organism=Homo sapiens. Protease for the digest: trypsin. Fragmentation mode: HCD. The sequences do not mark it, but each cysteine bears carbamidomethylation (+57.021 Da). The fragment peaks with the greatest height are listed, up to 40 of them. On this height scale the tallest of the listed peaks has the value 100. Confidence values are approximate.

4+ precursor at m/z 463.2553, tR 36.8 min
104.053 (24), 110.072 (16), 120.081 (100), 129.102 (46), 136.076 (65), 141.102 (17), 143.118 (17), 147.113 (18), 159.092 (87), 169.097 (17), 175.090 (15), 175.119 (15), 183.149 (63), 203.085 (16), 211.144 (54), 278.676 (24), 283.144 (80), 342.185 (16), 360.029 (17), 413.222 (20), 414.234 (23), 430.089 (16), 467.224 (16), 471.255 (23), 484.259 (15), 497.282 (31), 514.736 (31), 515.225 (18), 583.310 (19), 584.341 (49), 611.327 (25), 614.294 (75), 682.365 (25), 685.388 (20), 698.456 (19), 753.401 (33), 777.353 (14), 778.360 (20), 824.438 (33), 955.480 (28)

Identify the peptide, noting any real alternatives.
GIKGDITPLMAAANGGHVK (99%)

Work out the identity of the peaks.
y1 at 147.11, y5 at 497.28, y6 at 611.33, y7 at 682.37, y8 at 753.40, y9 at 824.44, y10 at 955.48, y12^2 at 583.31, b5 at 471.26, b6 at 584.34, b7 at 685.39, y1-H2O at 129.10, b3-H2O^2 at 141.10, a2 at 143.12, internal-PLM at 342.19, internal-PLMA at 413.22, internal-IKGD at 414.23, internal-PLMAA at 484.26, M immonium at 104.05, H immonium at 110.07